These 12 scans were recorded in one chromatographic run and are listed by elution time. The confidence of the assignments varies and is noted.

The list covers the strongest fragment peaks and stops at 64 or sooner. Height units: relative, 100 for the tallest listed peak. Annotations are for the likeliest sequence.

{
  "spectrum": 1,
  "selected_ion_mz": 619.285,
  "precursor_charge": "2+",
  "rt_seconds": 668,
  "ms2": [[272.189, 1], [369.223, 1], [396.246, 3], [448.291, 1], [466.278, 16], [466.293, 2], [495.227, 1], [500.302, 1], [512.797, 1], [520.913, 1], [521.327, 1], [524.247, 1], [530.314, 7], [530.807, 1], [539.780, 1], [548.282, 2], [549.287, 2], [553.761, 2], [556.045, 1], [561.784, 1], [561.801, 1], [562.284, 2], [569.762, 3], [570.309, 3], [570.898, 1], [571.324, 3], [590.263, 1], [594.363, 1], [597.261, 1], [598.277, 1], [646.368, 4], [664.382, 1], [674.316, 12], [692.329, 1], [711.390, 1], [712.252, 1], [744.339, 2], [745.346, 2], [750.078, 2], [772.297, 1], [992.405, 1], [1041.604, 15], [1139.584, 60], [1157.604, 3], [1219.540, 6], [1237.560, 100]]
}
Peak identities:
* 369.22 = y3
* 396.25 = b3-H3PO4
* 466.28 = y4
* 646.37 = y6-H3PO4
* 674.32 = b5-H3PO4
* 744.34 = y6
* 772.30 = b5
* 1237.56 = p
ID: RRT[+79.9663]PT[+79.9663]PPPR (strong)
PTMs: phosphorylation on T3 and phosphorylation on T5 | Calculated monoisotopic mass: 1236.5530 Da | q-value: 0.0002

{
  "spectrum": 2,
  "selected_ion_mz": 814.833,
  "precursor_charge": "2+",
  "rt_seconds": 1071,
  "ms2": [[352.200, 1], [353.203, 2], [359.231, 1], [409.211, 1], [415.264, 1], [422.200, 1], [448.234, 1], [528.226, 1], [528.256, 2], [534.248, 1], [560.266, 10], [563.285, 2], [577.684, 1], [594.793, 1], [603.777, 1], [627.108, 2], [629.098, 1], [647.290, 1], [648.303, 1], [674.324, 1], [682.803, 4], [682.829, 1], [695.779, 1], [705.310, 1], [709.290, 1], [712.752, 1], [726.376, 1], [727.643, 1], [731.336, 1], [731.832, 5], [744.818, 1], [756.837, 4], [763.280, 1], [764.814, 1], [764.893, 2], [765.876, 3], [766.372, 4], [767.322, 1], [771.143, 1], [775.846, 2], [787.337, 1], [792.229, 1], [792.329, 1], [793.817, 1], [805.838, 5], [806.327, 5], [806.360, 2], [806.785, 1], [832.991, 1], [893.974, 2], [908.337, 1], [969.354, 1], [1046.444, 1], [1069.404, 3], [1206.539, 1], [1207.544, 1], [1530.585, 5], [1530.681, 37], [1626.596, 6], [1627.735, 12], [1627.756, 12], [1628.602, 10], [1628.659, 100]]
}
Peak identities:
* 560.27 = y6
* 647.29 = y7
* 806.33 = p-NH3++
* 1069.40 = b10
ID: AASEQQADT[+79.9663]SGGDSPK (very weak); alternatively AASEQQADTS[+79.9663]GGDSPK (very weak); alternatively AAS[+79.9663]EQQADTSGGDSPK (very weak); alternatively AASEQQADTSGGDS[+79.9663]PK (very weak)
Positional isomers that this scan does not fully resolve.

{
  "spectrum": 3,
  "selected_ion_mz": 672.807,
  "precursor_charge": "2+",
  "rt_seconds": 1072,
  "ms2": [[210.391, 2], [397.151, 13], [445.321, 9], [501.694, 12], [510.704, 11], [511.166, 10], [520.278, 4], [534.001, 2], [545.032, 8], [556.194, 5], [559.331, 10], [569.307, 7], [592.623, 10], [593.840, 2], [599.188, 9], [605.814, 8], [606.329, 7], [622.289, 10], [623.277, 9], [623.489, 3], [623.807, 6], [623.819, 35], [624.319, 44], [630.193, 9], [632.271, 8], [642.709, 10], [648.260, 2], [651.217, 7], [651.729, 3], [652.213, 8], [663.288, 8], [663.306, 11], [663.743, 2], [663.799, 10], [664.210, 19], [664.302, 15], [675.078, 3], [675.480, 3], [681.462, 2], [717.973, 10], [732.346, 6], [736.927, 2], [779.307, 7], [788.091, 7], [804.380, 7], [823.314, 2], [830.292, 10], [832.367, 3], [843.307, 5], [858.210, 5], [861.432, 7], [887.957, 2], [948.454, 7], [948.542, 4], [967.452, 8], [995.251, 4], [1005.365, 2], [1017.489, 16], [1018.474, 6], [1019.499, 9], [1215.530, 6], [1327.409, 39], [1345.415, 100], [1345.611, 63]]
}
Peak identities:
* 397.15 = b3
* 622.29 = y10++
* 623.82 = p-H3PO4++
* 624.32 = p-H3PO4++ isotope
* 663.80 = p-H2O++
* 664.30 = p-NH3++
* 861.43 = y7
* 948.45 = y8
* 1017.49 = y9-H3PO4
ID: TKS[+79.9663]SSEEVLER (moderate)

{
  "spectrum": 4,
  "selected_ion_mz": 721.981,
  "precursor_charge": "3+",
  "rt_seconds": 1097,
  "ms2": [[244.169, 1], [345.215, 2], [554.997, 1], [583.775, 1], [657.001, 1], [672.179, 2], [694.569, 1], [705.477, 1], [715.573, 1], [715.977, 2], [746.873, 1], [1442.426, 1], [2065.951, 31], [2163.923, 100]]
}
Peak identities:
* 244.17 = y2
* 345.22 = y3
* 672.18 = b5
* 715.98 = p-H2O+++
* 746.87 = y13++
* 2163.92 = p
ID: S[+79.9663]HSLS[+79.9663]PTHREDGQNITPK (very weak); alternatively SHS[+79.9663]LS[+79.9663]PTHREDGQNITPK (very weak); alternatively S[+79.9663]HS[+79.9663]LSPTHREDGQNITPK (very weak)
Positional isomers that this scan does not fully resolve.

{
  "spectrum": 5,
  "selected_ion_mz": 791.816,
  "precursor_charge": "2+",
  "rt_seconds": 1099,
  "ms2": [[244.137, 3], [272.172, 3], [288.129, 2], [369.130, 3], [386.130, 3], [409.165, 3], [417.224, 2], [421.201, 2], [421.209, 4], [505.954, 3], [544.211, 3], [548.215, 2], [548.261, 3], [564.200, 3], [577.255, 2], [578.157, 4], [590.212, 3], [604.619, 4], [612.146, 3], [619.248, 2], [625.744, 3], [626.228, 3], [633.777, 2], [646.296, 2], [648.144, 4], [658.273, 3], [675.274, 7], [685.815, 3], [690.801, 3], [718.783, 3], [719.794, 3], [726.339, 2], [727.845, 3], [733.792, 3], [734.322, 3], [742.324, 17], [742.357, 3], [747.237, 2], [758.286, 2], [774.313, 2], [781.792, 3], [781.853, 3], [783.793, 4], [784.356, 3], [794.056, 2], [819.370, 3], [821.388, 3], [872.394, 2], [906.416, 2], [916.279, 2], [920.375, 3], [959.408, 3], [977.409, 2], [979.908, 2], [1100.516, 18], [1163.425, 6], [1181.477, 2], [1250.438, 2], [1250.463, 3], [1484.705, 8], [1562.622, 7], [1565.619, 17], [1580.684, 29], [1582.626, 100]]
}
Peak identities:
* 288.13 = a3
* 417.22 = y3
* 548.26 = y4
* 625.74 = y11-NH3++
* 685.82 = y13-H3PO4++
* 747.24 = b7-NH3
* 819.37 = y7
* 906.42 = y8
* 1100.52 = y10
* 1250.46 = y11-NH3
* 1582.63 = p
ID: NSNS[+79.9663]PPSPSSMNQR (strong)
PTMs: phosphorylation on S4 | Calculated monoisotopic mass: 1581.6243 Da

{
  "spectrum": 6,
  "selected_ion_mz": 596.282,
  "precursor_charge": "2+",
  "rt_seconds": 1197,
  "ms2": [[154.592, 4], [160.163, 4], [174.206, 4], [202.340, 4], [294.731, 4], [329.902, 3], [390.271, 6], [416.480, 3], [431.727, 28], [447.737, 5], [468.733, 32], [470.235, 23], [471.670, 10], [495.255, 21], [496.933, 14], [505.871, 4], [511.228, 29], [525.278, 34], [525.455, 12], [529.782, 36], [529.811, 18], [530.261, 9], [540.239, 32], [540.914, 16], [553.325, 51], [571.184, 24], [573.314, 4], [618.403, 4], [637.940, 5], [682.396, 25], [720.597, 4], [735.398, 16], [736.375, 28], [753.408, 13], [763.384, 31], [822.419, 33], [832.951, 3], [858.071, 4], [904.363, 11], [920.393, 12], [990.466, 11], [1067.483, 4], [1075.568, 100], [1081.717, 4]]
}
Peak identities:
* 511.23 = y9++
* 553.33 = y5
* 735.40 = y7-H2O
* 736.38 = y7-NH3
* 753.41 = y7
* 822.42 = y8-H3PO4
* 904.36 = b9
* 920.39 = y8
ID: LGTS[+79.9663]AEGAHLR (strong)
PTMs: phosphorylation on S4 | Calculated monoisotopic mass: 1190.5445 Da | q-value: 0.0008

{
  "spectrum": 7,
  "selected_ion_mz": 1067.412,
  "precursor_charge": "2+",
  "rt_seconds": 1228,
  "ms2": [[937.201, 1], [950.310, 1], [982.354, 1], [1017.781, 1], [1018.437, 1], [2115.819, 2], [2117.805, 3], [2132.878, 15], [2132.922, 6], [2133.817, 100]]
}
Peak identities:
* 982.35 = y18++
* 1018.44 = p-H3PO4++
* 2133.82 = p
ID: IGGDAGTSLNSNDY[+79.9663]GY[+79.9663]GGQK (very weak); alternatively IGGDAGTSLNS[+79.9663]NDY[+79.9663]GYGGQK (very weak); alternatively IGGDAGTSLNS[+79.9663]NDYGY[+79.9663]GGQK (very weak); alternatively IGGDAGTS[+79.9663]LNSNDY[+79.9663]GYGGQK (very weak)
Positional isomers that this scan does not fully resolve.

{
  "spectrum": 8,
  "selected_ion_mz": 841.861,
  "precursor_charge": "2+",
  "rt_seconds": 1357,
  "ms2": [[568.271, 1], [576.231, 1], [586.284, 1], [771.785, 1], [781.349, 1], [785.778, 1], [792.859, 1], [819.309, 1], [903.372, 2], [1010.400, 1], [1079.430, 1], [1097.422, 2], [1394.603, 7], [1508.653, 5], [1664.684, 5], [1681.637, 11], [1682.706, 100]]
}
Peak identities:
* 568.27 = b6-H2O
* 586.28 = b6
* 903.37 = b9
* 1010.40 = y7
* 1079.43 = y8-H2O
* 1394.60 = y11
* 1508.65 = y12
* 1682.71 = p
ID: SSNPSISDDSY[+79.9663]FRK (moderate); alternatively SSNPSISDDS[+79.9663]YFRK (very weak)
Positional isomers that this scan does not fully resolve.

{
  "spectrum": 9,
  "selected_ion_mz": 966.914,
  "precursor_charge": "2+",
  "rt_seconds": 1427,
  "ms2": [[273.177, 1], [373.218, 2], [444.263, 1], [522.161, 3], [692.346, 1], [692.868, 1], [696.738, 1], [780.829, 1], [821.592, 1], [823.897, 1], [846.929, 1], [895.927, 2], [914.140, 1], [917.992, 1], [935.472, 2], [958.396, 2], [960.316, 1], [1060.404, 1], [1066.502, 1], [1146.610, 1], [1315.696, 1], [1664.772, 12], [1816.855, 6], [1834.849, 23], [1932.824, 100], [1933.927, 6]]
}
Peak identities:
* 373.22 = y3
* 444.26 = y4
* 522.16 = b5-H3PO4
* 823.90 = y15-H2O++
* 935.47 = y8
* 958.40 = p-NH3++
* 1664.77 = y15
* 1932.82 = p
ID: TS[+79.9663]PSS[+79.9663]PAPLPHQEATPR (weak); alternatively TSPS[+79.9663]S[+79.9663]PAPLPHQEATPR (very weak); alternatively TS[+79.9663]PS[+79.9663]SPAPLPHQEATPR (very weak); alternatively T[+79.9663]SPSS[+79.9663]PAPLPHQEATPR (very weak)
Positional isomers that this scan does not fully resolve.

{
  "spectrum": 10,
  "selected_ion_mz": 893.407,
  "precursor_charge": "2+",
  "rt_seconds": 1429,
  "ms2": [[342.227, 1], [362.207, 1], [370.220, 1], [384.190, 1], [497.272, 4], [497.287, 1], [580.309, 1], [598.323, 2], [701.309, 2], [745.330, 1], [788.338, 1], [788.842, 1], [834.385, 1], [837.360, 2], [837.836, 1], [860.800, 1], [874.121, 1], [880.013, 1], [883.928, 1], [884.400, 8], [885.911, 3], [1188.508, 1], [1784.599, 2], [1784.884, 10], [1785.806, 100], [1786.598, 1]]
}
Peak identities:
* 362.21 = y4
* 497.27 = b5
* 580.31 = b6-H2O
* 598.32 = b6
* 788.34 = y15++
* 788.84 = y15++ isotope
* 884.40 = p-H2O++
* 1188.51 = y11
* 1785.81 = p
ID: LPSAQTPNGTDY[+79.9663]VASGK (weak); alternatively LPSAQTPNGT[+79.9663]DYVASGK (weak); alternatively LPSAQTPNGTDYVAS[+79.9663]GK (very weak)
Positional isomers that this scan does not fully resolve.

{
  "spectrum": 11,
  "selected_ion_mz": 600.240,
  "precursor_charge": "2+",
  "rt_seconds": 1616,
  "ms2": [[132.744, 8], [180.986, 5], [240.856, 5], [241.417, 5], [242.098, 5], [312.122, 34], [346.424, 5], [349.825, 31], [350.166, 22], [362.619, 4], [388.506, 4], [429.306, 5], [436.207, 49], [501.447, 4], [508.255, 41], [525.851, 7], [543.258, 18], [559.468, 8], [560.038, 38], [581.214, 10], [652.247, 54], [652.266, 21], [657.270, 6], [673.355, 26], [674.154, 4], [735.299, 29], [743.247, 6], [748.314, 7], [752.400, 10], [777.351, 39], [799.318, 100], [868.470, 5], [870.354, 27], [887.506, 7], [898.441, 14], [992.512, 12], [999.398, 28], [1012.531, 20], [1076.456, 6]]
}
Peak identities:
* 312.12 = b3-H2O
* 581.21 = y3
* 652.25 = y4
* 799.32 = y5
* 870.35 = y6
* 999.40 = y7
ID: EAEAFAY[+79.9663]YR (weak); alternatively EAEAFAYY[+79.9663]R (weak)
Positional isomers that this scan does not fully resolve.

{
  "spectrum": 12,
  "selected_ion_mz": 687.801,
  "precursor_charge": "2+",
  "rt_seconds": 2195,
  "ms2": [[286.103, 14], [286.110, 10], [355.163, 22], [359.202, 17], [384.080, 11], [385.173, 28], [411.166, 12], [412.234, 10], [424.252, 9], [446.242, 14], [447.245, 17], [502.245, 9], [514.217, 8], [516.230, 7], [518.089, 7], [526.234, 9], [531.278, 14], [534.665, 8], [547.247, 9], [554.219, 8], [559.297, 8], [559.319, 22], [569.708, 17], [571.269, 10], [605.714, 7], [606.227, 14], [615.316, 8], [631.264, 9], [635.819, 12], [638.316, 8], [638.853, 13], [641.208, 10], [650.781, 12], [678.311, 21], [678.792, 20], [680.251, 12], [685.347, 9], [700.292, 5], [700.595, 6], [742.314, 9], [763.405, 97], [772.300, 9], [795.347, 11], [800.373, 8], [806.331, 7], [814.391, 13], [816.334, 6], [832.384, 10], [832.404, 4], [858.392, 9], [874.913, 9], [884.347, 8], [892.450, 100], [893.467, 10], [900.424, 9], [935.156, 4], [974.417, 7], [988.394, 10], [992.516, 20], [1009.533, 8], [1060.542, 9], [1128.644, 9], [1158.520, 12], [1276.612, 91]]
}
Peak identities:
* 286.10 = b3-H3PO4
* 359.20 = y3
* 384.08 = b3
* 385.17 = b4-H3PO4
* 446.24 = y4
* 514.22 = b5-H3PO4
* 559.32 = y5
* 678.79 = p-H2O++
* 763.41 = y7
* 892.45 = y8
* 1060.54 = y10-H3PO4
* 1158.52 = y10
ID: SES[+79.9663]VEGFLSPSR (strong); alternatively S[+79.9663]ESVEGFLSPSR (very weak)
Positional isomers that this scan does not fully resolve.
PTMs: phosphorylation on S3 | Calculated monoisotopic mass: 1373.5864 Da | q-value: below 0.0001

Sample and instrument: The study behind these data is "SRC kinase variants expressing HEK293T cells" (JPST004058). The biological material was derived from Homo sapiens. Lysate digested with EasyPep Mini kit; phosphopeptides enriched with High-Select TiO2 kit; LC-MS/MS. The digesting enzyme was trypsin.